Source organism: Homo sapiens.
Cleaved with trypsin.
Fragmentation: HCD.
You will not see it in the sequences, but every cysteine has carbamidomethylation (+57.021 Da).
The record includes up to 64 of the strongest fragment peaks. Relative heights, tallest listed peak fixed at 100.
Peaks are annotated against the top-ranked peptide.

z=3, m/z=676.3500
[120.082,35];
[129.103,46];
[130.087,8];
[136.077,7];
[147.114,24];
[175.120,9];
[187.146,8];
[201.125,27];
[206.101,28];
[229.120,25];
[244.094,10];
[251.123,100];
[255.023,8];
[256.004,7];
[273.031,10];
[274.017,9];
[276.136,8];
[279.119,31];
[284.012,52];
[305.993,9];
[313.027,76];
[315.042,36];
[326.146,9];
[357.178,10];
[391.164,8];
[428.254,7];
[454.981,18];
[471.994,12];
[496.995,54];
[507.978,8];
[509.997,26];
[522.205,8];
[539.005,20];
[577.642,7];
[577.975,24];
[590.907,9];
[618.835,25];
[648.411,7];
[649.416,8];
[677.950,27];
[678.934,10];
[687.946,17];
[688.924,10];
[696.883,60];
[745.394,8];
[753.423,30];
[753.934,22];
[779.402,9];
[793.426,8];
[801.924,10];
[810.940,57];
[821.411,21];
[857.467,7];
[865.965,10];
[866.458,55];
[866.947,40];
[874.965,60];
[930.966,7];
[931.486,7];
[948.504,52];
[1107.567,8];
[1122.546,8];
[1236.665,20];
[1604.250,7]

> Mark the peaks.
147.114 [y1 +K], 793.426 [y6], 1236.665 [y10], 618.835 [y10²⁺], 696.883 [y12²⁺ +GV], 753.423 [y13²⁺ +I], 810.940 [y14²⁺ +D], 874.965 [y15²⁺ +Q], 948.504 [y16²⁺ +F], 279.119 [b2 +MF], 522.205 [b4 +QD], 129.103 [y1-H2O], 130.087 [y1-NH3], 865.965 [y15-H2O²⁺], 866.458 [y15-NH3²⁺], 251.123 [a2], 201.125 [internal DI-CO], 229.120 [internal DI], 244.094 [internal QD], 276.136 [internal FQ], 357.178 [internal QDI], 391.164 [internal FQD], 120.082 [imm(F)]

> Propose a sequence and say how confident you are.
  MFQDIGVSKDLNEQFKK (99%)

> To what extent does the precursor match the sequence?
The theoretical value, m/z 676.3471, yields a relative error of +4.3 ppm.

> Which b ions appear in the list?
b2 and b4.

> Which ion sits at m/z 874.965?
The peak at m/z 874.965 is assigned to y15²⁺, which represents the last 15 residues (QDIGVSKDLNEQFKK), charge 2+.

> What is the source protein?
Cullin-1 (CUL1, Q13616), residues 507 to 523.